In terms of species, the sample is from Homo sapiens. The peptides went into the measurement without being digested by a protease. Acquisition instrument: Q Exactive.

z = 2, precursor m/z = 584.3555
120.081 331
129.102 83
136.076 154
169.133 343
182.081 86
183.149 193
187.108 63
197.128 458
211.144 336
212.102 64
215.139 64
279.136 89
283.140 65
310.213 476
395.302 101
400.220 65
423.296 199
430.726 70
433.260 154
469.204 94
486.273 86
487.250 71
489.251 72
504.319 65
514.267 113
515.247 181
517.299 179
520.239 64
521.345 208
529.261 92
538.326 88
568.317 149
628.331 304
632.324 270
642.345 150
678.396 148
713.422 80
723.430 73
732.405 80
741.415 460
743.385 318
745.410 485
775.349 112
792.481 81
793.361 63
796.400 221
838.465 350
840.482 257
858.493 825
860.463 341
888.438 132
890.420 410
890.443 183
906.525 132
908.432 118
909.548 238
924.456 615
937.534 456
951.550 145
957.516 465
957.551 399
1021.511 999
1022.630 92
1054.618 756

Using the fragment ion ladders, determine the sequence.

A neutral mass of 1166.696 Da follows from the precursor at m/z 584.3555 with charge 2+.

y series, reading in from the C-terminus, initial value water plus a proton (19.018):
y 517.299: +498.281 = a gap that this step does not resolve
y 632.324: +115.025 = D
y 745.410: +113.086 = L/I
y 858.493: +113.083 = L/I
y 1054.618: +196.125 = a gap that could be P + V
Delta mass, final y ion to intact peptide (MH+): 113.09 = L/I

The b-ion series, read from the N-terminus, with a start of 1.007 (one proton):
b2 211.144: +210.137 = a gap that could be L/I + P
b3 310.213: +99.069 = V
b4 423.296: +113.083 = L/I
b 951.550: +528.254 = a gap that this step does not resolve
From the final b ion to the full peptide (MH+, water subtracted): 198.14 = a mass that would fit V + V

b 211.144 plus y 1054.618 differs from the neutral mass plus two protons by 97.05 = P
b 951.550 plus y 517.299 differs from the neutral mass plus two protons by 300.14 = a gap that could be H + Y, or N + W

What the steps support is LPVLLD[300.14][198.14]; they leave the rest open. L is written for L/I.

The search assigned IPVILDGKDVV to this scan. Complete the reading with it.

GKD weighs 300.143, for the gap of 300.14.
VV weighs 198.137, for the gap of 198.14.
Total: 1166.691 Da calculated, 1166.696 Da from the precursor.

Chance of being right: 0.99
Annotation:
- 183.149: a2
- 211.144: b2
- 310.213: b3
- 395.302: a4
- 400.220: internal GKDV
- 423.296: b4
- 517.299: y5
- 538.326: internal PVILD
- 632.324: y6
- 745.410: y7
- 840.482: y8-H2O
- 858.493: y8
- 951.550: b9
- 1054.618: y10
Looks chimeric with: FPQDRVFM[Oxidation]L, charge 2, m/z 584.80; its peaks: y2 279.136, b6 743.385, y6 796.400, y7 924.456, y8 1021.511